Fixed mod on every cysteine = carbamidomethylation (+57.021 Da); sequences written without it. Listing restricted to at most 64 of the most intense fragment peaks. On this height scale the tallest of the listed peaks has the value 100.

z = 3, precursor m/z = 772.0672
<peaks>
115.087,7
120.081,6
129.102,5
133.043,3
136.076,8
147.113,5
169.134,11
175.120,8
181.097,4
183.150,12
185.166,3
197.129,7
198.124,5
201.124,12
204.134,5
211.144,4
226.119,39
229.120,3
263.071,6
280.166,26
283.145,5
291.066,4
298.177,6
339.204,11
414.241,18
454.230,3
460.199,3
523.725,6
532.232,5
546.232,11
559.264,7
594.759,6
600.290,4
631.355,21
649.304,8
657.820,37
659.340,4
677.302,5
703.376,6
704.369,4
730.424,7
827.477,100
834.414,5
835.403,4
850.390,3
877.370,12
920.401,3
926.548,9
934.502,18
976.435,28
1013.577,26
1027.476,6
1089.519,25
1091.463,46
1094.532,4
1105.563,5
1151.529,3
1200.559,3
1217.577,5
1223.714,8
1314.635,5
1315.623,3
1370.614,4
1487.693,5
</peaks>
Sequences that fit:
#1 RGMDVVDM(+15.99)GNPLSVPVGGATLGR, 99%
Formula: C96H164N30O32S2 | Mass error: +9.9 ppm | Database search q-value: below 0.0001 | Order not shown by the fragments: R1-D4, V6-M8, G9-N10, G17-G22
Interpreted peaks: int. VP-28 at 169.134, y1 at 175.120, int. PL-28 at 183.150, int. VP at 197.129, int. LS at 201.124, int. PL at 211.144, int. DM(+15.99) at 263.071, int. PLS-18 at 280.166, int. PLS at 298.177, y9(2+) at 414.241, b4 at 460.199, b10(2+) at 546.232, b5 at 559.264, b11(2+) at 594.759, y7 at 631.355, y8 at 730.424, y9 at 827.477, b8 at 920.401, y10 at 926.548, y11 at 1013.577, b10 at 1091.463, y13 at 1223.714, b13-18 at 1370.614, b14 at 1487.693

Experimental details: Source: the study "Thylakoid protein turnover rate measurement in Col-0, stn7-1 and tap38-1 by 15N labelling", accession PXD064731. Sample species: Arabidopsis thaliana. Sample conditions: strain: Col-0; genotype: wild type; treatment: 15N metabolic labelling. The proteins were cleaved with trypsin. Note that the data were acquired on Orbitrap Exploris 240 with HCD fragmentation.